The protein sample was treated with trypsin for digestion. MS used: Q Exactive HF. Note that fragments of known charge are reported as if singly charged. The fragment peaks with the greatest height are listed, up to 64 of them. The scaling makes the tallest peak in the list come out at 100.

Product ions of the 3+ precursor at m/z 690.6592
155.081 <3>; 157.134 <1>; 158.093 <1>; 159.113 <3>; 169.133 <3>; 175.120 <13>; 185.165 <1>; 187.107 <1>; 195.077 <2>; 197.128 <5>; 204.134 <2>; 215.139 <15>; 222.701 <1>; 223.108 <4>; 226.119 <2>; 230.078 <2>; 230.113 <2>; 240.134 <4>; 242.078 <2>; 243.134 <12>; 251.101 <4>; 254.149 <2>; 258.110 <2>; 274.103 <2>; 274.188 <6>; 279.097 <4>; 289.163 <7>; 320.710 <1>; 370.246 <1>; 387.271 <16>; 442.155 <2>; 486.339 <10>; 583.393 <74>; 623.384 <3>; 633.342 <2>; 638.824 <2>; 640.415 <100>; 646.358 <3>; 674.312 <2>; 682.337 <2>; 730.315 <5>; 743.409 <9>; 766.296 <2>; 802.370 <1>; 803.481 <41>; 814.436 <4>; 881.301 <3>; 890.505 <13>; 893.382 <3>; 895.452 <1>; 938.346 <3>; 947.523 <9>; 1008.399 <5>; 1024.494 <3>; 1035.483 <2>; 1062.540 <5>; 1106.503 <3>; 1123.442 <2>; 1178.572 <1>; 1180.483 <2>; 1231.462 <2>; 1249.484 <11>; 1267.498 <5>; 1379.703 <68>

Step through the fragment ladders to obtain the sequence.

Precursor m/z 690.6592, charge 3+, neutral mass 2068.956 Da.

Starting from water plus a proton (19.018), the y series reads from the C-terminus:
y1 175.120: +156.102 = R
y2 274.188: +99.068 = V
y3 387.271: +113.083 = L/I
y4 486.339: +99.068 = V
y5 583.393: +97.054 = P
y6 640.415: +57.022 = G
y7 803.481: +163.066 = Y
y8 890.505: +87.024 = S
y9 947.523: +57.018 = G
y10 1062.540: +115.017 = D
Whole peptide (MH+) minus the last y ion: 1007.42 = a stretch of undetermined residues

Reading the b ions from the N-terminus, with a proton (1.007) as the start:
b2 243.134: +242.127 = possibly E + L/I, or K + N
b(n) 730.315: +487.181 = a stretch of undetermined residues
b(n) 893.382: +163.067 = Y
b(n) 1008.399: +115.017 = D
b(n) 1123.442: +115.043 = D
b(n) 1180.483: +57.041 = G
b(n) 1267.498: +87.015 = S

The steps fix <242.127><487.181>YDDGSYGPVLVR, where a mass stands for residues that they leave open. I and L are not distinguished.

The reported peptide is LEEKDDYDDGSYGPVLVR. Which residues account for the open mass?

LE weighs 242.127, for the gap of 242.127.
EKDD weighs 487.191, for the gap of 487.181.
Peptide mass: 2068.959 Da (calculated).

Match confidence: very high
Ions assigned: 640.415 [y6] | 583.393 [y5] | 803.481 [y7] | 387.271 [y3] | 215.139 [a2] | 175.120 [y1] | 890.505 [y8] | 243.134 [b2] | 1249.484 [b11-H2O] | 486.339 [y4] | 947.523 [y9] | 274.188 [y2] | 1267.498 [b11] | 197.128 [int(PV)] | 1062.540 [y10] | 1008.399 [b8] | 730.315 [b6] | 279.097 [int(DY)] | 251.101 [int(SY)] | 223.108 [int(SY-CO)] | 169.133 [int(PV-CO)] | 893.382 [b7] | 623.384 [y6-NH3] | 155.081 [int(GP)] | 1035.483 [precursor^2] | 254.149 [int(GPV)] | 1180.483 [b10] | 1123.442 [b9] | 370.246 [y3-NH3] | 158.093 [y1-NH3] | 320.710 [y6^2]